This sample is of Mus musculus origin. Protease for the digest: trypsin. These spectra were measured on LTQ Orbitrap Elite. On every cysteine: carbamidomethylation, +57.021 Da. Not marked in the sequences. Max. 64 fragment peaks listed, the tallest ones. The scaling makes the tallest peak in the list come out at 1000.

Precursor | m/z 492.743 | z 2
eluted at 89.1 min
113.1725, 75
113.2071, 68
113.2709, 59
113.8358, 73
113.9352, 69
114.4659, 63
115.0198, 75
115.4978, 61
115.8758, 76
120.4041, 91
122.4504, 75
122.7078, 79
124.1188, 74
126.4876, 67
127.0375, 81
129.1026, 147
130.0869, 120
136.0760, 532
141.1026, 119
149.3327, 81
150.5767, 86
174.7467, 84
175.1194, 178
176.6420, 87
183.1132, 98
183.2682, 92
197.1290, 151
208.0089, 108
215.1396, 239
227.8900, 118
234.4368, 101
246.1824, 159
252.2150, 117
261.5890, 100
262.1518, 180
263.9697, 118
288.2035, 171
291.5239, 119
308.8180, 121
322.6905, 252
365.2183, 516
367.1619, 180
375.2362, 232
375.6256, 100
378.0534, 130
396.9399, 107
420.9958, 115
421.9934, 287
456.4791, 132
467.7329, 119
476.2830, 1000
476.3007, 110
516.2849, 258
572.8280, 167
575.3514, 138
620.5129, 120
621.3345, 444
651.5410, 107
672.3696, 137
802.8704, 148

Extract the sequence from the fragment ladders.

The precursor ion (m/z 492.743, charge 2+) has a neutral mass of 983.471 Da.

y series, read from the C-terminus, beginning at water plus a proton (19.018):
y1 175.1194: +156.1016 = R
y2 262.1518: +87.0324 = S
y3 375.2362: +113.0844 = L/I
y4 476.2830: +101.0468 = T
y5 575.3514: +99.0684 = V
From the final y ion to the whole peptide (MH+): 409.13 = a gap that this step does not resolve

What the steps support is [409.13 Da]VTLSR; they leave the rest open. I and L are not distinguished.

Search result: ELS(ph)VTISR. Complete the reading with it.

ELS(ph) accounts for the 409.13 gap (calc. 409.125).
Calculated mass 983.469 Da; observed 983.471 Da.

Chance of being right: 0.99
Identified fragments:
175.1194	y1
262.1518	y2
375.2362	y3
476.2830	y4
575.3514	y5
322.6905	y6-H3PO4++
215.1396	a2